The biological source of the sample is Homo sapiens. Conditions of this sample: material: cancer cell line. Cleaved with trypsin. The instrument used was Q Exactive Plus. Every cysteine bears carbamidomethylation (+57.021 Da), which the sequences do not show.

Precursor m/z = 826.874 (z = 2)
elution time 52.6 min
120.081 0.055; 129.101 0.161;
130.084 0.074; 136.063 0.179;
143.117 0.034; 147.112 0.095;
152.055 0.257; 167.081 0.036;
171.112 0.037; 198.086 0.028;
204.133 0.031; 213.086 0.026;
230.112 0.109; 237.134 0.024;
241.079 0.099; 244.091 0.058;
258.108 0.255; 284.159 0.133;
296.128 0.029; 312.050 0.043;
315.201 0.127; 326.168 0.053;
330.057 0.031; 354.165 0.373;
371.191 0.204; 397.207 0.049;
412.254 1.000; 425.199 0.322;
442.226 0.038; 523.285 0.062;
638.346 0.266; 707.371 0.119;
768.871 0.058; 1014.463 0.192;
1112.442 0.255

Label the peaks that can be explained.
| m/z | ion |
|---|---|
| 147.112 | y1 +K |
| 315.201 | y3 +PA |
| 412.254 | y4 +P |
| 638.346 | y6 +PE |
| 258.108 | b2 +QE |
| 371.191 | b3 +L |
| 442.226 | b4 +A |
| 1112.442 | b9 |
| 129.101 | y1-H2O |
| 130.084 | y1-NH3 |
| 707.371 | y7-H3PO4 |
| 241.079 | b2-NH3 |
| 354.165 | b3-NH3 |
| 425.199 | b4-NH3 |
| 523.285 | b5-H2O |
| 1014.463 | b9-H3PO4 |
| 230.112 | a2 |
| 143.117 | int AV-CO |
| 171.112 | int AV |
| 120.081 | immonium F |

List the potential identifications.
QELAVFCS(ph)PEPPAK [99%]

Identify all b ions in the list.
b2, b3, b4 and b9.

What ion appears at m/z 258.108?
The signal at m/z 258.108 corresponds to b2, namely the first 2 residues (QE), charge 1+.